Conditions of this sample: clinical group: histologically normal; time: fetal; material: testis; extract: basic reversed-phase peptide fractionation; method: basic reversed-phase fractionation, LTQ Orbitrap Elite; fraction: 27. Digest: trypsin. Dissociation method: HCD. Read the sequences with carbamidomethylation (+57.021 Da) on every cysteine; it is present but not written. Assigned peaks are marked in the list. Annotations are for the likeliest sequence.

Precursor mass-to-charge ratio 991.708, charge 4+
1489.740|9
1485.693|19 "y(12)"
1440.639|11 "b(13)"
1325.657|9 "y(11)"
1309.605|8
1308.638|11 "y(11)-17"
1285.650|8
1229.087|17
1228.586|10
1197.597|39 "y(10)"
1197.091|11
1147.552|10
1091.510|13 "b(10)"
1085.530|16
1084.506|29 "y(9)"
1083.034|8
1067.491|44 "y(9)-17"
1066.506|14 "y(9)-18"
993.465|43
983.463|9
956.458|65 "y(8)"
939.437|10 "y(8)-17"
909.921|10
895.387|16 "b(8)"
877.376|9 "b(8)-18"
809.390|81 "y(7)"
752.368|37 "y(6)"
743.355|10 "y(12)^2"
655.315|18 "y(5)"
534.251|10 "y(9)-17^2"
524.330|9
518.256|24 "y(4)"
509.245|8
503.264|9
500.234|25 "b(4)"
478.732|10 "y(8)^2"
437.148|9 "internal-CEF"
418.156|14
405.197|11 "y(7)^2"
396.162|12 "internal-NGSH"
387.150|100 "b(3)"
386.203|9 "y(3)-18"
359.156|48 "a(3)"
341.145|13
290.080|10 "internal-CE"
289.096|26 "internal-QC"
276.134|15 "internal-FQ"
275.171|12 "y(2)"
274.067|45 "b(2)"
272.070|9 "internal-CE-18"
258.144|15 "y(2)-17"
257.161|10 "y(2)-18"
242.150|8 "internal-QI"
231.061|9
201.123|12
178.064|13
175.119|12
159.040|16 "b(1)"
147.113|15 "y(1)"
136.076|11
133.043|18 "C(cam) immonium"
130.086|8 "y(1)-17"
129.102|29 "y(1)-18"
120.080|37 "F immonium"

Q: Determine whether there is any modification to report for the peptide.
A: Yes. To be listed: carbamylation on the N-terminus.

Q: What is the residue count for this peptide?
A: It has 34 residues.

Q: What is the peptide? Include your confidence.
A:
1) [+43.0058]-DDILNGSHPVSFDKACEFAGFQCQIQFGPHNEQK 99%